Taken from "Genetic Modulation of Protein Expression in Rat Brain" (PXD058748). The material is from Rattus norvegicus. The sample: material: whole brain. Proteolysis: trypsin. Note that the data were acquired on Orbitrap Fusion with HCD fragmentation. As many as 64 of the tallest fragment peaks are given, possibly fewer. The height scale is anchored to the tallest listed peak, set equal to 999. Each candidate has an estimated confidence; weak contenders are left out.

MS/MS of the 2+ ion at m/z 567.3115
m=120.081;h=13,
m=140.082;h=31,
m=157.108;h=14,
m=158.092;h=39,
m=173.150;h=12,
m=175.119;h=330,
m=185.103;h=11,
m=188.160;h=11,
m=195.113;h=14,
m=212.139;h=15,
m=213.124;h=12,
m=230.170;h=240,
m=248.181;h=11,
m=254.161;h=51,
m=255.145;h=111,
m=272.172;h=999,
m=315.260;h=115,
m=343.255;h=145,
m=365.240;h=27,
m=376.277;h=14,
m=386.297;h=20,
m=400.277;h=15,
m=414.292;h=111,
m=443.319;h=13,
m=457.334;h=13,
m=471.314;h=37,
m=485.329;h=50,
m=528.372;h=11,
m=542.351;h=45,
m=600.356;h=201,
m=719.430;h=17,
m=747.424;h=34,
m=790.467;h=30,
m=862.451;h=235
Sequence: [TMT6plex]-IAADFDPR (secure)
Modified residues: a TMT 6/10/11-plex tag on the N-terminus
Calculated monoisotopic mass: 1132.6080 Da
Species: Rattus norvegicus
Stretches of unproven order: none
Ion assignments: 175.12 -> y1, 272.17 -> y2, 343.26 -> b1, 414.29 -> b2, 485.33 -> b3, 600.36 -> b4, 747.42 -> b5, 862.45 -> b6, 157.11 -> y1-H2O, 158.09 -> y1-NH3, 254.16 -> y2-H2O, 255.15 -> y2-NH3, 315.26 -> a1, 386.30 -> a2, 457.33 -> a3, 719.43 -> a5, 120.08 -> Imm-F, 230.17 -> whole tag